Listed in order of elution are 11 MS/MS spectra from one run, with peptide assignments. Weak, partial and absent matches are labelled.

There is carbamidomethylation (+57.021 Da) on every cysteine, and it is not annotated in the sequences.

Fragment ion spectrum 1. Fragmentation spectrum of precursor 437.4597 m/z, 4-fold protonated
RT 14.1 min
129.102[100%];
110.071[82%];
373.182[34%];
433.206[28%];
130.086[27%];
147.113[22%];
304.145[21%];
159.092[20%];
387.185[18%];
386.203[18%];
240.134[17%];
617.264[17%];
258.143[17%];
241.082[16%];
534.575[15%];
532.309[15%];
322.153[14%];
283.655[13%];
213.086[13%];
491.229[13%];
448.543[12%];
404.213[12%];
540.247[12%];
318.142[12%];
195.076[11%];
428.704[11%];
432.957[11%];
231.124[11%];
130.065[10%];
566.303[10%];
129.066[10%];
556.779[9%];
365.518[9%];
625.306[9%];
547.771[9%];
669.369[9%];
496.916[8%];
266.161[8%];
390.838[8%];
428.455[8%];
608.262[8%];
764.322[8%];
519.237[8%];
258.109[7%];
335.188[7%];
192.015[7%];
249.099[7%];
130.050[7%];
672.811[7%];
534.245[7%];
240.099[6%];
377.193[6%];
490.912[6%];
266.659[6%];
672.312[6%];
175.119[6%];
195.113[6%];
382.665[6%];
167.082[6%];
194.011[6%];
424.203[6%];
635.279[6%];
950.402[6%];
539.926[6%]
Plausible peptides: {"EEE[-18.0106]KHEWQHKQEK": 0.40, "EE[-18.0106]EKHEWQHKQEK": 0.30, "E[-18.0106]EEKHEWQHKQEK": 0.20, "another sequence or form": 0.10}
Too few site-determining ions to place the modification firmly.
Matched peaks (first sequence):
129.102[100%] "y1-H2O";
110.071[82%] "imm(H)";
373.182[34%] "?";
433.206[28%] "p-NH3^4";
130.086[27%] "y1-NH3";
147.113[22%] "y1";
304.145[21%] "?";
159.092[20%] "imm(W)";
387.185[18%] "y3-NH3";
386.203[18%] "y3-H2O";
240.134[17%] "internal E[-18.0106]K";
617.264[17%] "b5-H2O";
258.143[17%] "y2-H2O";
241.082[16%] "b2-H2O";
534.575[15%] "?";
532.309[15%] "y4";
322.153[14%] "?";
283.655[13%] "?";
213.086[13%] "?";
491.229[13%] "b11^3";
448.543[12%] "b10^3";
404.213[12%] "y3";
540.247[12%] "?";
318.142[12%] "b5^2";
195.076[11%] "?";
428.704[11%] "?";
432.957[11%] "p-H2O^4";
231.124[11%] "?";
130.065[10%] "?";
566.303[10%] "?";
129.066[10%] "?";
556.779[9%] "y8^2";
365.518[9%] "?";
625.306[9%] "y9^2";
547.771[9%] "y8-H2O^2";
669.369[9%] "y5";
496.916[8%] "y11^3";
266.161[8%] "internal KH";
390.838[8%] "?";
428.455[8%] "?";
608.262[8%] "b9^2";
764.322[8%] "b6";
519.237[8%] "?";
258.109[7%] "internal QE";
335.188[7%] "y5^2";
192.015[7%] "?";
249.099[7%] "?";
130.050[7%] "?";
672.811[7%] "b10^2 M+1";
534.245[7%] "b12^3";
240.099[6%] "internal QE-H2O";
377.193[6%] "internal E[-18.0106]KH";
490.912[6%] "?";
266.659[6%] "y4^2";
672.312[6%] "b10^2";
175.119[6%] "?";
195.113[6%] "?";
382.665[6%] "b6^2";
167.082[6%] "?";
194.011[6%] "?";
424.203[6%] "?";
635.279[6%] "b5";
950.402[6%] "b7";
539.926[6%] "y12^3"

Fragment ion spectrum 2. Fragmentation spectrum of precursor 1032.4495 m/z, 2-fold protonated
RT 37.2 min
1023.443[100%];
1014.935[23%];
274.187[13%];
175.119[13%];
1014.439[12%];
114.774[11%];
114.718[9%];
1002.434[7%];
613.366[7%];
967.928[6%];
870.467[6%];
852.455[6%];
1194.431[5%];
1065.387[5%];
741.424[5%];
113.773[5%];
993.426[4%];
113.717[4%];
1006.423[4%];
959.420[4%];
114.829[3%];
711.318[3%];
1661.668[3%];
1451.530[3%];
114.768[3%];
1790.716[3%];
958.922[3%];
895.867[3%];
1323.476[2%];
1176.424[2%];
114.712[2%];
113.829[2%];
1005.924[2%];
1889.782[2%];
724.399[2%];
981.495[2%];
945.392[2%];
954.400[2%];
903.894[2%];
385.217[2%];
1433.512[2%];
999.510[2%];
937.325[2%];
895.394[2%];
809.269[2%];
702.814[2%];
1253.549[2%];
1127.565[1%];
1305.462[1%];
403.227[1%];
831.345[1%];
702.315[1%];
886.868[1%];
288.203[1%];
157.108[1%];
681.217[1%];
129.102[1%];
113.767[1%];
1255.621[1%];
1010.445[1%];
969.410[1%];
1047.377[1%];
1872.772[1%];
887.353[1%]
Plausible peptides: unassigned

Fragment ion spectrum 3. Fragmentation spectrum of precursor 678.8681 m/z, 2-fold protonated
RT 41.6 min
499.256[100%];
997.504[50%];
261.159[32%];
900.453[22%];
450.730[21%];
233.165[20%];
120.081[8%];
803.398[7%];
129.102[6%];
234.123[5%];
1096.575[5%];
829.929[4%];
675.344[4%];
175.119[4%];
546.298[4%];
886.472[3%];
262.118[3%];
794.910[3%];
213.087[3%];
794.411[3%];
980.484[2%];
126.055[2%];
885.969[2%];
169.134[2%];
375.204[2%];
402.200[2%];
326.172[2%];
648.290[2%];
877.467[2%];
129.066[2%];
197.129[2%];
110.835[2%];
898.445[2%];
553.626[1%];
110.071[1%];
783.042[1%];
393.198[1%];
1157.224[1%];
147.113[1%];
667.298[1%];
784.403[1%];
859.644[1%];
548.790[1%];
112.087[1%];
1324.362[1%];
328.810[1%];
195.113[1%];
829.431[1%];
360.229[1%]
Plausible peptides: {"FLVPPQESQK[+27.9949]R": 0.80, "FLVPPQES[+27.9949]QKR": 0.10}
Too few site-determining ions to place the modification firmly.
Matched peaks (first sequence):
499.256[100%] "y8^2";
997.504[50%] "y8";
261.159[32%] "b2";
900.453[22%] "y7";
450.730[21%] "y7^2";
233.165[20%] "a2";
120.081[8%] "imm(F)";
803.398[7%] "y6";
129.102[6%] "?";
234.123[5%] "?";
1096.575[5%] "y9";
829.929[4%] "?";
675.344[4%] "y5";
175.119[4%] "y1";
546.298[4%] "y4";
886.472[3%] "?";
262.118[3%] "?";
794.910[3%] "?";
213.087[3%] "?";
794.411[3%] "b7-NH3";
980.484[2%] "y8-NH3";
126.055[2%] "?";
885.969[2%] "?";
169.134[2%] "internal VP-CO";
375.204[2%] "?";
402.200[2%] "y6^2";
326.172[2%] "?";
648.290[2%] "?";
877.467[2%] "?";
129.066[2%] "?";
197.129[2%] "internal VP";
110.835[2%] "?";
898.445[2%] "?";
553.626[1%] "?";
110.071[1%] "?";
783.042[1%] "?";
393.198[1%] "y6-H2O^2";
1157.224[1%] "?";
147.113[1%] "?";
667.298[1%] "?";
784.403[1%] "?";
859.644[1%] "?";
548.790[1%] "y9^2";
112.087[1%] "imm(R-NH3)";
1324.362[1%] "?";
328.810[1%] "?";
195.113[1%] "internal PP";
829.431[1%] "?";
360.229[1%] "b3"

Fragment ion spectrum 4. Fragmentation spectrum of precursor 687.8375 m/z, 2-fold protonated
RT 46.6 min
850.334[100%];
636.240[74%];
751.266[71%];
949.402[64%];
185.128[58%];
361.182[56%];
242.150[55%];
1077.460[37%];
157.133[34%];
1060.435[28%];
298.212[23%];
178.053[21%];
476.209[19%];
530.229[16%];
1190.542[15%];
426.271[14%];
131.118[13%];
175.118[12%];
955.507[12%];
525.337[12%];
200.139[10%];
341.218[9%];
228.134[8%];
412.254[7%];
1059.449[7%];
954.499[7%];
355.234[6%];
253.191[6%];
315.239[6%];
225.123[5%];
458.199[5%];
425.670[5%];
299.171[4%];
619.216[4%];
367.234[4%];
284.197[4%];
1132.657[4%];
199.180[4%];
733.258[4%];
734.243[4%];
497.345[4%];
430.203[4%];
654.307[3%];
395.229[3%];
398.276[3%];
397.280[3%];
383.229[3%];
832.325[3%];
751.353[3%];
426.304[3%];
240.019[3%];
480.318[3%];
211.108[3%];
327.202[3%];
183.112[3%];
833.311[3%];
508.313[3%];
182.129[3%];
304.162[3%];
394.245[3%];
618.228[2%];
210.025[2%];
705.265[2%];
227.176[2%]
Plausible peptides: {"ALIQVVN[+0.9840]CN[+0.9840]GER": 0.99}
Source protein: Glycinin G1 (GY1, P04776)
Matched peaks:
850.334[100%] "y7";
636.240[74%] "y5";
751.266[71%] "y6";
949.402[64%] "y8";
185.128[58%] "b2";
361.182[56%] "y3";
242.150[55%] "internal IQ";
1077.460[37%] "y9";
157.133[34%] "a2";
1060.435[28%] "y9-NH3";
298.212[23%] "b3";
178.053[21%] "?";
476.209[19%] "y4";
530.229[16%] "y9-H2O^2";
1190.542[15%] "y10";
426.271[14%] "b4";
131.118[13%] "?";
175.118[12%] "y1";
955.507[12%] "?";
525.337[12%] "b5";
200.139[10%] "internal QV-CO";
341.218[9%] "internal IQV";
228.134[8%] "internal QV";
412.254[7%] "?";
1059.449[7%] "y9-H2O";
954.499[7%] "?";
355.234[6%] "internal LIQ";
253.191[6%] "?";
315.239[6%] "?";
225.123[5%] "?";
458.199[5%] "y4-H2O";
425.670[5%] "y7^2";
299.171[4%] "?";
619.216[4%] "y5-NH3";
367.234[4%] "?";
284.197[4%] "?";
1132.657[4%] "?";
199.180[4%] "internal LI-CO";
733.258[4%] "y6-H2O";
734.243[4%] "y6-NH3";
497.345[4%] "a5";
430.203[4%] "?";
654.307[3%] "?";
395.229[3%] "?";
398.276[3%] "a4";
397.280[3%] "?";
383.229[3%] "?";
832.325[3%] "y7-H2O";
751.353[3%] "?";
426.304[3%] "?";
240.019[3%] "?";
480.318[3%] "?";
211.108[3%] "?";
327.202[3%] "internal QVV";
183.112[3%] "?";
833.311[3%] "y7-NH3";
508.313[3%] "b5-NH3";
182.129[3%] "?";
304.162[3%] "y2";
394.245[3%] "?";
618.228[2%] "y5-H2O";
210.025[2%] "?";
705.265[2%] "?";
227.176[2%] "internal LI"

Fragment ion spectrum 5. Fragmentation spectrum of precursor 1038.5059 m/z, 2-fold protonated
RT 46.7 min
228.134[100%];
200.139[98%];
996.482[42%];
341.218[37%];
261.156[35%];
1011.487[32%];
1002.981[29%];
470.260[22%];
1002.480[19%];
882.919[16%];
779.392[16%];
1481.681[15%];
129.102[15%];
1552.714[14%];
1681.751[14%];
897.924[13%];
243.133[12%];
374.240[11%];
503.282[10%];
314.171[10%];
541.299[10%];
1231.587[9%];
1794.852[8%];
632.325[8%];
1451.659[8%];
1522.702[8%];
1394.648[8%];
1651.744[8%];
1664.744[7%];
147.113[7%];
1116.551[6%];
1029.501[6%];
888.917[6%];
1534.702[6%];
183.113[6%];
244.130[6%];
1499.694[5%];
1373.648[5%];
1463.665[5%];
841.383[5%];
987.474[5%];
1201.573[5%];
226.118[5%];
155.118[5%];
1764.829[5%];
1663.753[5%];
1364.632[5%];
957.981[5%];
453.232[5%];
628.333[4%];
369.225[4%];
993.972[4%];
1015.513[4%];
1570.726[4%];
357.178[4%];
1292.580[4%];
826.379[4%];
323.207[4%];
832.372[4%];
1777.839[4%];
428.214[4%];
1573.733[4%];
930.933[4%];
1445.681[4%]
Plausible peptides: {"NILEASYDTK[+162.0528]FEEINK": 0.85, "another sequence or form": 0.15}
Matched peaks:
228.134[100%] "b2";
200.139[98%] "a2";
996.482[42%] "?";
341.218[37%] "b3";
261.156[35%] "y2";
1011.487[32%] "?";
1002.981[29%] "?";
470.260[22%] "b4";
1002.480[19%] "?";
882.919[16%] "?";
779.392[16%] "y6";
1481.681[15%] "?";
129.102[15%] "y1-H2O";
1552.714[14%] "?";
1681.751[14%] "?";
897.924[13%] "?";
243.133[12%] "internal LE";
374.240[11%] "y3";
503.282[10%] "y4";
314.171[10%] "internal LEA";
541.299[10%] "b5";
1231.587[9%] "?";
1794.852[8%] "?";
632.325[8%] "y5";
1451.659[8%] "?";
1522.702[8%] "?";
1394.648[8%] "?";
1651.744[8%] "?";
1664.744[7%] "?";
147.113[7%] "y1";
1116.551[6%] "?";
1029.501[6%] "p-H2O^2";
888.917[6%] "?";
1534.702[6%] "?";
183.113[6%] "?";
244.130[6%] "y2-NH3";
1499.694[5%] "?";
1373.648[5%] "?";
1463.665[5%] "?";
841.383[5%] "?";
987.474[5%] "?";
1201.573[5%] "?";
226.118[5%] "?";
155.118[5%] "?";
1764.829[5%] "?";
1663.753[5%] "?";
1364.632[5%] "?";
957.981[5%] "?";
453.232[5%] "b4-NH3";
628.333[4%] "b6";
369.225[4%] "?";
993.972[4%] "?";
1015.513[4%] "?";
1570.726[4%] "?";
357.178[4%] "internal EIN";
1292.580[4%] "?";
826.379[4%] "?";
323.207[4%] "b3-H2O";
832.372[4%] "?";
1777.839[4%] "?";
428.214[4%] "?";
1573.733[4%] "b12";
930.933[4%] "?";
1445.681[4%] "?"

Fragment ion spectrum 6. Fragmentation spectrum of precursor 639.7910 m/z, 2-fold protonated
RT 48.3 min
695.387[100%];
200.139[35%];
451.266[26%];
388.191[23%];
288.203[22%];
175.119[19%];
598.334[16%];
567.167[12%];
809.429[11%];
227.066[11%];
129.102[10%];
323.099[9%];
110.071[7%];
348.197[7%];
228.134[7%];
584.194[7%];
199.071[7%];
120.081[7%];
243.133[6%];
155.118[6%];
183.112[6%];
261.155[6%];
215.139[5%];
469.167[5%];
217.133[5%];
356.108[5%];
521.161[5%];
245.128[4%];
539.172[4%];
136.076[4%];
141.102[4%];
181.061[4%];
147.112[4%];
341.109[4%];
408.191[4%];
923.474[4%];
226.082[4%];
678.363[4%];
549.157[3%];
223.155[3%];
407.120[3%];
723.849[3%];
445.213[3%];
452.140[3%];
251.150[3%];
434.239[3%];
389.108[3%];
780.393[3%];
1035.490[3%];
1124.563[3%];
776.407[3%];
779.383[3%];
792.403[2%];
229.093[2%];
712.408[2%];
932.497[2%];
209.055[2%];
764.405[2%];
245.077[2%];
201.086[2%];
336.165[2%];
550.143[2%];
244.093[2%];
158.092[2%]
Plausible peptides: {"ED[-18.0106]ENNPFYLR": 0.40, "E[-18.0106]DENNPFYLR": 0.40, "EDE[-18.0106]NNPFYLR": 0.05}
Too few site-determining ions to place the modification firmly.
Matched peaks (first sequence):
695.387[100%] "y5";
200.139[35%] "?";
451.266[26%] "y3";
388.191[23%] "?";
288.203[22%] "y2";
175.119[19%] "y1";
598.334[16%] "y4";
567.167[12%] "b5-NH3";
809.429[11%] "y6";
227.066[11%] "b2";
129.102[10%] "?";
323.099[9%] "internal D[-18.0106]EN-H2O";
110.071[7%] "?";
348.197[7%] "y5^2";
228.134[7%] "?";
584.194[7%] "b5";
199.071[7%] "a2";
120.081[7%] "imm(F)";
243.133[6%] "?";
155.118[6%] "?";
183.112[6%] "?";
261.155[6%] "?";
215.139[5%] "?";
469.167[5%] "?";
217.133[5%] "internal PF-CO";
356.108[5%] "b3";
521.161[5%] "?";
245.128[4%] "internal PF";
539.172[4%] "?";
136.076[4%] "imm(Y)";
141.102[4%] "?";
181.061[4%] "?";
147.112[4%] "?";
341.109[4%] "internal D[-18.0106]EN";
408.191[4%] "internal PFY";
923.474[4%] "y7";
226.082[4%] "internal EN-H2O";
678.363[4%] "y5-NH3";
549.157[3%] "?";
223.155[3%] "?";
407.120[3%] "?";
723.849[3%] "?";
445.213[3%] "?";
452.140[3%] "b4-H2O";
251.150[3%] "?";
434.239[3%] "y3-NH3";
389.108[3%] "?";
780.393[3%] "?";
1035.490[3%] "y8-NH3";
1124.563[3%] "?";
776.407[3%] "?";
779.383[3%] "?";
792.403[2%] "y6-NH3";
229.093[2%] "internal NN";
712.408[2%] "?";
932.497[2%] "?";
209.055[2%] "b2-H2O";
764.405[2%] "?";
245.077[2%] "?";
201.086[2%] "?";
336.165[2%] "?";
550.143[2%] "?";
244.093[2%] "internal EN";
158.092[2%] "y1-NH3"

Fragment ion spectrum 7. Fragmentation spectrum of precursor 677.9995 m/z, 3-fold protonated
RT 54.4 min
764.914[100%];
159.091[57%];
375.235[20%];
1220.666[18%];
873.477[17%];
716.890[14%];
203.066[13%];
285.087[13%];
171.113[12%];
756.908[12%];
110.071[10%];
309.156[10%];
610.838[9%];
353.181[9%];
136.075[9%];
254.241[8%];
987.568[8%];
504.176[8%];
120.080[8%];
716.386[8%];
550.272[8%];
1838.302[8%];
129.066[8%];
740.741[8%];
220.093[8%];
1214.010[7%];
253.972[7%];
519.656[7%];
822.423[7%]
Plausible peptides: {"N[+0.9840]SWDPPNPHIGINVN[+0.9840]SIR": 0.65, "N[+0.9840]SWDPPNPHIGIN[+0.9840]VNSIR": 0.20}
Too few site-determining ions to place the modification firmly.
Source protein: Lectin (LE1, P05046)
Matched peaks (first sequence):
764.914[100%] "y14^2";
159.091[57%] "imm(W)";
375.235[20%] "y3";
1220.666[18%] "y11";
873.477[17%] "y8";
716.890[14%] "?";
203.066[13%] "b2";
285.087[13%] "?";
171.113[12%] "internal IG";
756.908[12%] "?";
110.071[10%] "imm(H)";
309.156[10%] "internal PPN";
610.838[9%] "y11^2";
353.181[9%] "?";
136.075[9%] "?";
254.241[8%] "?";
987.568[8%] "?";
504.176[8%] "b4";
120.080[8%] "?";
716.386[8%] "y13^2";
550.272[8%] "?";
1838.302[8%] "?";
129.066[8%] "?";
740.741[8%] "?";
220.093[8%] "?";
1214.010[7%] "?";
253.972[7%] "?";
519.656[7%] "?";
822.423[7%] "y15^2"

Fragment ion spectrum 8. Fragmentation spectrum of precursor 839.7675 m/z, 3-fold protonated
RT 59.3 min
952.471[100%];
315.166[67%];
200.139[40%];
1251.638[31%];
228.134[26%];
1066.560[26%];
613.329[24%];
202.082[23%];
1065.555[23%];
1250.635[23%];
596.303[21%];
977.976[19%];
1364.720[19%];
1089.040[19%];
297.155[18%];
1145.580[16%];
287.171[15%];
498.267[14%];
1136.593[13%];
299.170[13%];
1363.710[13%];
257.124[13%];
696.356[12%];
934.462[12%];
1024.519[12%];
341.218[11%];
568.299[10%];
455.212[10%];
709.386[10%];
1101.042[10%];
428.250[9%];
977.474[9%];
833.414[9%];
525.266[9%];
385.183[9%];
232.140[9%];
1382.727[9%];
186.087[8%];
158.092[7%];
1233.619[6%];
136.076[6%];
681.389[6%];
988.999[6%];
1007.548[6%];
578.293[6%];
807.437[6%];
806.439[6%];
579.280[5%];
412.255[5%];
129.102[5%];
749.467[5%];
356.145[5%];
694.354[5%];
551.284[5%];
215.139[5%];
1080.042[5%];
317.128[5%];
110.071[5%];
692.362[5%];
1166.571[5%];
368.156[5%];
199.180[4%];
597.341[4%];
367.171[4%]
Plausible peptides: {"NILEASYDTKFEEIN[+0.9840]KVLFSR": 0.85, "another sequence or form": 0.15}
Matched peaks:
952.471[100%] "?";
315.166[67%] "?";
200.139[40%] "a2";
1251.638[31%] "?";
228.134[26%] "b2";
1066.560[26%] "?";
613.329[24%] "?";
202.082[23%] "?";
1065.555[23%] "?";
1250.635[23%] "?";
596.303[21%] "?";
977.976[19%] "?";
1364.720[19%] "y11-H2O";
1089.040[19%] "y18^2";
297.155[18%] "?";
1145.580[16%] "y19^2";
287.171[15%] "?";
498.267[14%] "?";
1136.593[13%] "?";
299.170[13%] "?";
1363.710[13%] "?";
257.124[13%] "?";
696.356[12%] "?";
934.462[12%] "?";
1024.519[12%] "y17^2";
341.218[11%] "b3";
568.299[10%] "?";
455.212[10%] "?";
709.386[10%] "?";
1101.042[10%] "?";
428.250[9%] "?";
977.474[9%] "?";
833.414[9%] "?";
525.266[9%] "?";
385.183[9%] "?";
232.140[9%] "?";
1382.727[9%] "y11";
186.087[8%] "?";
158.092[7%] "y1-NH3";
1233.619[6%] "?";
136.076[6%] "imm(Y)";
681.389[6%] "?";
988.999[6%] "y16^2";
1007.548[6%] "?";
578.293[6%] "?";
807.437[6%] "?";
806.439[6%] "y13^2";
579.280[5%] "?";
412.255[5%] "?";
129.102[5%] "?";
749.467[5%] "y6";
356.145[5%] "?";
694.354[5%] "?";
551.284[5%] "?";
215.139[5%] "?";
1080.042[5%] "y18-H2O^2";
317.128[5%] "?";
110.071[5%] "?";
692.362[5%] "?";
1166.571[5%] "?";
368.156[5%] "?";
199.180[4%] "?";
597.341[4%] "?";
367.171[4%] "?"

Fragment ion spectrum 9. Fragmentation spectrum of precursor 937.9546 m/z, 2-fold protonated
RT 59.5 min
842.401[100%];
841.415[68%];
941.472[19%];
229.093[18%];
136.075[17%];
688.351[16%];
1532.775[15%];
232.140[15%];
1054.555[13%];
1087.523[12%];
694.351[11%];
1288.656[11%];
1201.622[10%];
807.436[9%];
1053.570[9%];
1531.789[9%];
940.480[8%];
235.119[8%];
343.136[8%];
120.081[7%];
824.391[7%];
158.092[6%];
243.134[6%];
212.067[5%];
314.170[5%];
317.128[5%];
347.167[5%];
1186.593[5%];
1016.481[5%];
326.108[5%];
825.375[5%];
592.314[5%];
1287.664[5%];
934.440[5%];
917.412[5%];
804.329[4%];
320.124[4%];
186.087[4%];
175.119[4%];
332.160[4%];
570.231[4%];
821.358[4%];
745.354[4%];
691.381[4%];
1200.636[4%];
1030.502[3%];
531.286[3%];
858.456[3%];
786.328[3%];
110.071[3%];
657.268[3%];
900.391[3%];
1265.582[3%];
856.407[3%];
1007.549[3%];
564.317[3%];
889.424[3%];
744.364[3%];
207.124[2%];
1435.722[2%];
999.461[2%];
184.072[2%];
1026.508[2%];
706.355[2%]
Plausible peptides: {"NNNPFSFLVPPQESQ[+0.9840]R": 0.50, "NNNPFSFLVPPQ[+0.9840]ESQR": 0.45}
Too few site-determining ions to place the modification firmly.
Source protein: Glycinin G2 (GY2, P04405)
Matched peaks (first sequence):
842.401[100%] "y7";
841.415[68%] "?";
941.472[19%] "y8";
229.093[18%] "b2";
136.075[17%] "?";
688.351[16%] "?";
1532.775[15%] "y13";
232.140[15%] "?";
1054.555[13%] "y9";
1087.523[12%] "?";
694.351[11%] "?";
1288.656[11%] "y11";
1201.622[10%] "y10";
807.436[9%] "?";
1053.570[9%] "?";
1531.789[9%] "?";
940.480[8%] "?";
235.119[8%] "?";
343.136[8%] "b3";
120.081[7%] "imm(F)";
824.391[7%] "y7-H2O";
158.092[6%] "y1-NH3";
243.134[6%] "?";
212.067[5%] "b2-NH3";
314.170[5%] "?";
317.128[5%] "?";
347.167[5%] "?";
1186.593[5%] "?";
1016.481[5%] "b9-NH3";
326.108[5%] "b3-NH3";
825.375[5%] "y7-NH3";
592.314[5%] "y10-H2O^2";
1287.664[5%] "?";
934.440[5%] "b8";
917.412[5%] "b8-NH3";
804.329[4%] "b7-NH3";
320.124[4%] "?";
186.087[4%] "?";
175.119[4%] "y1";
332.160[4%] "internal PFS";
570.231[4%] "b5-NH3";
821.358[4%] "b7";
745.354[4%] "y6";
691.381[4%] "internal PFSFLV";
1200.636[4%] "?";
1030.502[3%] "?";
531.286[3%] "?";
858.456[3%] "?";
786.328[3%] "?";
110.071[3%] "?";
657.268[3%] "b6-NH3";
900.391[3%] "?";
1265.582[3%] "?";
856.407[3%] "?";
1007.549[3%] "?";
564.317[3%] "?";
889.424[3%] "?";
744.364[3%] "?";
207.124[2%] "?";
1435.722[2%] "y12";
999.461[2%] "?";
184.072[2%] "?";
1026.508[2%] "?";
706.355[2%] "?"

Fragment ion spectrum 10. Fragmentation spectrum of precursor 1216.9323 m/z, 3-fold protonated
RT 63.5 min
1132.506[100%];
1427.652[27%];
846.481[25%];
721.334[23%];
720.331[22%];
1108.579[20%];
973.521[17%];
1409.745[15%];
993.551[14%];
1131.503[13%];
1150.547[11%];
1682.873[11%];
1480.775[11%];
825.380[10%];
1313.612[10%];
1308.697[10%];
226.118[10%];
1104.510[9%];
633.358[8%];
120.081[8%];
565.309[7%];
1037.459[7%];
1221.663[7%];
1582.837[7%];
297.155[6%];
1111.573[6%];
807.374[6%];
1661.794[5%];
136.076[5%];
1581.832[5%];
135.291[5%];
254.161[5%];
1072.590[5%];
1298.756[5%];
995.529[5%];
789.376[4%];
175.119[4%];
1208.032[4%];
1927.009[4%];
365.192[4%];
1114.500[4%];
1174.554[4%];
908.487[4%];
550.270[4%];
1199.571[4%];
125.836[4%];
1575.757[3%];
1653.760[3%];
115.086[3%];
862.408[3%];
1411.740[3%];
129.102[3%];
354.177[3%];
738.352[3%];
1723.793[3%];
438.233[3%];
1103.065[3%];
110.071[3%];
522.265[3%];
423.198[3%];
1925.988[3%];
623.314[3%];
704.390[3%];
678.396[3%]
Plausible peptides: {"HNIGQTSSPDIYNPQAGSVTTATSLDFPALSW[+3.9949]LR": 0.85, "another sequence or form": 0.15}
Source protein: Glycinin G1 (GY1, P04776)
Matched peaks:
1132.506[100%] "?";
1427.652[27%] "b13";
846.481[25%] "y7";
721.334[23%] "b7-NH3";
720.331[22%] "?";
1108.579[20%] "y9";
973.521[17%] "?";
1409.745[15%] "y12";
993.551[14%] "y8";
1131.503[13%] "?";
1150.547[11%] "b11";
1682.873[11%] "y15";
1480.775[11%] "y13";
825.380[10%] "b8";
1313.612[10%] "b12";
1308.697[10%] "y11";
226.118[10%] "internal PQ";
1104.510[9%] "?";
633.358[8%] "?";
120.081[8%] "imm(F)";
565.309[7%] "y4";
1037.459[7%] "b10";
1221.663[7%] "y10";
1582.837[7%] "y14 M+1";
297.155[6%] "internal PQA";
1111.573[6%] "y21^2";
807.374[6%] "b8-H2O";
1661.794[5%] "?";
136.076[5%] "imm(Y)";
1581.832[5%] "y14";
135.291[5%] "?";
254.161[5%] "?";
1072.590[5%] "?";
1298.756[5%] "?";
995.529[5%] "?";
789.376[4%] "?";
175.119[4%] "y1";
1208.032[4%] "?";
1927.009[4%] "?";
365.192[4%] "b3";
1114.500[4%] "?";
1174.554[4%] "?";
908.487[4%] "?";
550.270[4%] "b5";
1199.571[4%] "?";
125.836[4%] "?";
1575.757[3%] "?";
1653.760[3%] "?";
115.086[3%] "?";
862.408[3%] "b16^2";
1411.740[3%] "?";
129.102[3%] "?";
354.177[3%] "internal PQAG";
738.352[3%] "b7";
1723.793[3%] "b16";
438.233[3%] "?";
1103.065[3%] "y21-NH3^2";
110.071[3%] "imm(H)";
522.265[3%] "?";
423.198[3%] "?";
1925.988[3%] "y18";
623.314[3%] "?";
704.390[3%] "?";
678.396[3%] "y5"

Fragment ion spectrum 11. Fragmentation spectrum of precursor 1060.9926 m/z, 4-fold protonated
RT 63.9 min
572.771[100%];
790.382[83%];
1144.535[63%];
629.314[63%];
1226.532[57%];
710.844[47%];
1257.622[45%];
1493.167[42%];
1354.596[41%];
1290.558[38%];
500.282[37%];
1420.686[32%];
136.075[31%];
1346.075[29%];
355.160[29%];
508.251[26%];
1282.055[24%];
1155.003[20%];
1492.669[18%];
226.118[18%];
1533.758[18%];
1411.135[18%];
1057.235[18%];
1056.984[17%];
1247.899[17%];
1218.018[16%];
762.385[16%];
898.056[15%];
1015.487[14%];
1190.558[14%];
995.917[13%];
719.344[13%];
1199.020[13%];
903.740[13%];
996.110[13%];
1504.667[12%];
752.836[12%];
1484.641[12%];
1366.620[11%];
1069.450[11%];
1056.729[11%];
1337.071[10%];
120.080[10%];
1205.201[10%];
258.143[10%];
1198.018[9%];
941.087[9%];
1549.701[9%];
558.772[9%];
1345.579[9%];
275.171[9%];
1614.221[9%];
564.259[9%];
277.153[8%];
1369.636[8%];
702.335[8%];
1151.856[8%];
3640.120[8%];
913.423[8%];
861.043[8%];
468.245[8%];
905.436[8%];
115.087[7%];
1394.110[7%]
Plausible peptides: unassigned

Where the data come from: Proteolysis: trypsin. For these measurements the instrument was Orbitrap Exploris 480 and fragmentation was done by HCD.